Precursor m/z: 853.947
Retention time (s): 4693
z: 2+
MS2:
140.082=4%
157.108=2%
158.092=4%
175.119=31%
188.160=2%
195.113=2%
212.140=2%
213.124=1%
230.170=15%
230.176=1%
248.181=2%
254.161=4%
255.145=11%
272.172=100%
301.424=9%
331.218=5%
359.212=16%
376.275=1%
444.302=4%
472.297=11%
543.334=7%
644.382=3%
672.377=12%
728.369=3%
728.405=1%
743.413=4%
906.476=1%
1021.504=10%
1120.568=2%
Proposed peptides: {"[TMT6plex]-EIAEAYDVLSDPR": "99%"}
Modifications: a TMT 6/10/11-plex tag on the N-terminus
Molecular formula: C72[13C]4H120N17[15N]O26
Theoretical neutral mass: 1705.8726 Da
Protein: DnaJ homolog subfamily B member 1 (Dnajb1, Q9QYJ3)
Residues: 47-59
Precursor neutral mass: 1705.879 Da
Order not shown by the fragments: L9-D11
Assignments: 272.172 = y2; 175.119 = y1; 359.212 = b1; 230.170 = intact tag; 672.377 = b4; 255.145 = y2-NH3; 472.297 = b2; 1021.504 = b7; 543.334 = b3; 331.218 = a1; 254.161 = y2-H2O; 444.302 = a2; 158.092 = y1-NH3; 743.413 = b5; 644.382 = a4; 1120.568 = b8; 157.108 = y1-H2O; 906.476 = b6

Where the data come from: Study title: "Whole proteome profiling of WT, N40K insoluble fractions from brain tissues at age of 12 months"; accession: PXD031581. The sample comes from Mus musculus. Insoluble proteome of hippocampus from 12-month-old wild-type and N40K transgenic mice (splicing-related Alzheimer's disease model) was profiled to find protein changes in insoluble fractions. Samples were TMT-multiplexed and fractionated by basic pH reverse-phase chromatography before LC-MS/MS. Conditions of this sample: run type: fraction series; material: hippocampus; time: 12 months of age; extract: RIPA-insoluble fraction (8 M urea, 2% SDS); tmt mix: wild type and N40K transgenic; fraction: 28. Peptides were generated by digestion with trypsin. MS instrument: Q Exactive HF | fragmentation: HCD.